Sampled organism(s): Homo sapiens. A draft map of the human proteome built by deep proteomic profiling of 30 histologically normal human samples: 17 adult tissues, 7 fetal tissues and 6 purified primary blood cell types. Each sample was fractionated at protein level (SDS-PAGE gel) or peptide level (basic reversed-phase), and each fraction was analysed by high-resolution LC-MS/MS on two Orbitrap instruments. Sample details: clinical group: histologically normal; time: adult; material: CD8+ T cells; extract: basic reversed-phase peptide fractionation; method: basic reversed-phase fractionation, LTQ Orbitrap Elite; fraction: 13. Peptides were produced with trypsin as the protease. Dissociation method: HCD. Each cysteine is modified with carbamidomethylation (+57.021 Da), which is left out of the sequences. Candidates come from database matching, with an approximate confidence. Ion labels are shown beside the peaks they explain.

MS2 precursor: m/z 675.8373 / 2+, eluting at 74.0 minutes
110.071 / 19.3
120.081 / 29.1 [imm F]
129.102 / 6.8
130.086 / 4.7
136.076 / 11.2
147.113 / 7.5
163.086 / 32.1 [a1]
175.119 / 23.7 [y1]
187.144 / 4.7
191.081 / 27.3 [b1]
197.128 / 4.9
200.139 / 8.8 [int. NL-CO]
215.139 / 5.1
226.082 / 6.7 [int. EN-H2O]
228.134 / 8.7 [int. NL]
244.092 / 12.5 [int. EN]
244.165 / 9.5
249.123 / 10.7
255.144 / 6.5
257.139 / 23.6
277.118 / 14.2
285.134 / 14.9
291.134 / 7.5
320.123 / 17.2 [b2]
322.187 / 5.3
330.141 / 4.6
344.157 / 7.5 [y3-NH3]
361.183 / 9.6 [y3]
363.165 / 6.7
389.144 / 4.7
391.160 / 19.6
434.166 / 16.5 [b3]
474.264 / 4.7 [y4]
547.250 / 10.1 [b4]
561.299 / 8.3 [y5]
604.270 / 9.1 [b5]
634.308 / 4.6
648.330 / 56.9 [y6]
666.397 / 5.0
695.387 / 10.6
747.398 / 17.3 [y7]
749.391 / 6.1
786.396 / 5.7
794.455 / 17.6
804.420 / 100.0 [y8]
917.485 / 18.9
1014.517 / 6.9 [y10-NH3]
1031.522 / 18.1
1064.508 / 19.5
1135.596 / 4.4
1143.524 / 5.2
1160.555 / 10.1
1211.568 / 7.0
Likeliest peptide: (carb)-FENLGVSSLGER
Confidence: near certain, 99%
Next best: none
Chemical formula: C57H91N17O21 | Calculated monoisotopic mass: 1349.6575 Da | Intensity explained: 56% | Protein match: Deoxynucleoside triphosphate triphosphohydrolase SAMHD1 (SAMHD1, Q9Y3Z3) | Position in protein: 86-97 | Species: Homo sapiens | Observed mass: 1349.660 Da | Order not fixed by the main ion series: G10-E11